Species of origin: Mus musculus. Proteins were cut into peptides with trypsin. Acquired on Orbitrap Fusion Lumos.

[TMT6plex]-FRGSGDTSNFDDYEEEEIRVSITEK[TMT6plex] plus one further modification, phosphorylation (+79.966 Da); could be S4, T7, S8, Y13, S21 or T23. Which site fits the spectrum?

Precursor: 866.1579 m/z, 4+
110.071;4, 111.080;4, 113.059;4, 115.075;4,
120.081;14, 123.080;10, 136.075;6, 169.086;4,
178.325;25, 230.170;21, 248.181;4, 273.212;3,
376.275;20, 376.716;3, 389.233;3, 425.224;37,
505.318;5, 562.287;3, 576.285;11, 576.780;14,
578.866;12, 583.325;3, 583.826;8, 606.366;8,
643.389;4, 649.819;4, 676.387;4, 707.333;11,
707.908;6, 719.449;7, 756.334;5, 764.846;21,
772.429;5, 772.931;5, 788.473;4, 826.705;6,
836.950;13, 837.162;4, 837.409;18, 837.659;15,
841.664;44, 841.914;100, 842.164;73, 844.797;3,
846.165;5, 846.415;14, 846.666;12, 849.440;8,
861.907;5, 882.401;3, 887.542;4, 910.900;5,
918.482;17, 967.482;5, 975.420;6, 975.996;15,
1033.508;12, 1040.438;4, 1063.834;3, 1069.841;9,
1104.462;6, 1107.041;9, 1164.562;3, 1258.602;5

S21 is the modified position, so the peptide reads [TMT6plex]-FRGSGDTSNFDDYEEEEIRVS[Phospho]ITEK[TMT6plex]. A fit to y3+ at 606.366 and y4+ at 719.449 is obtained with S21 and not with T23. b14++ at 910.900, b15++ at 975.420 and b17++ at 1104.462 can be explained by S21 but not by Y13. b9++ at 576.285, b11++ at 707.333 and b12++ at 764.846 can be matched with the modification on S21, but not with it on S8.

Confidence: 99%
Fragment matches:
376.275,y1+
505.318,y2+
606.366,y3+
719.449,y4+
849.440,b6+
425.224,b6++
576.285,b9++
649.819,b10++
707.333,b11++
764.846,b12++
910.900,b14++
975.420,b15++
1104.462,b17++
788.473,y5-H3PO4+
887.542,y6-H3PO4+
578.866,y8-H3PO4++
643.389,y9-H3PO4++
707.908,y10-H3PO4++
772.429,y11-H3PO4++
836.950,y12-H3PO4++
918.482,y13-H3PO4++
975.996,y14-H3PO4++
1033.508,y15-H3PO4++
1107.041,y16-H3PO4++
756.334,b12-NH3++
841.664,precursor-H3PO4++++
861.907,precursor-NH3++++
120.081,imm F
136.075,imm Y
230.170,cleaved tag
772.931,y11-H3PO4++ isotope
841.914,precursor-H3PO4++++ isotope
842.164,precursor-H3PO4++++ 2nd isotope